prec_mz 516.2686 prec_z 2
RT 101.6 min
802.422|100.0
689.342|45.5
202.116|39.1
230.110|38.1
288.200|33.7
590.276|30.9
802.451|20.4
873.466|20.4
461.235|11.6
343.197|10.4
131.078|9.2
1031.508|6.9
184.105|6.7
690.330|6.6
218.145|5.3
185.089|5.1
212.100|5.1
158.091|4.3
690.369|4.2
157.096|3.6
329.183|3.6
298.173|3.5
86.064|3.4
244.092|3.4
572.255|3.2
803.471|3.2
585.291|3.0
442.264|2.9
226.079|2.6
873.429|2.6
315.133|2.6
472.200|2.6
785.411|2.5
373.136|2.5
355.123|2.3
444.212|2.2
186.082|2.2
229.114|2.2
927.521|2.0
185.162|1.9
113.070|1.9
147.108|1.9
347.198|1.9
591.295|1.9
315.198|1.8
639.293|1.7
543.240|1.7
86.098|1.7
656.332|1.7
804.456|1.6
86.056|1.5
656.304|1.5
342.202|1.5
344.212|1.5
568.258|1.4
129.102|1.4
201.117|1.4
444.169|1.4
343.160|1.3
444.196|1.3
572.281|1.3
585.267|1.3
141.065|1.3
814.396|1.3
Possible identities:
- [Carbamidomethyl]-TALVENEAK	80%
Fragment annotation: 86.098 (imm L/I); 129.102 (y1-H2O); 202.116 (a2); 212.100 (b2-H2O); 230.110 (b2); 244.092 (int(EN)); 315.198 (a3); 329.183 (y3-H2O); 342.202 (int(LVE)); 343.160 (int(VEN)); 343.197 (b3); 355.123 (int(ENE-H2O)); 373.136 (int(ENE)); 442.264 (b4); 444.169 (int(ENEA)); 444.212 (y4-NH3); 461.235 (y4); 472.200 (int(VENE)); 590.276 (y5); 689.342 (y6); 785.411 (y7-NH3); 802.422 (y7); 814.396 (b7); 873.466 (y8)

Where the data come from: Experimental condition: organism: Helicobacter pylori. The protease here was trypsin.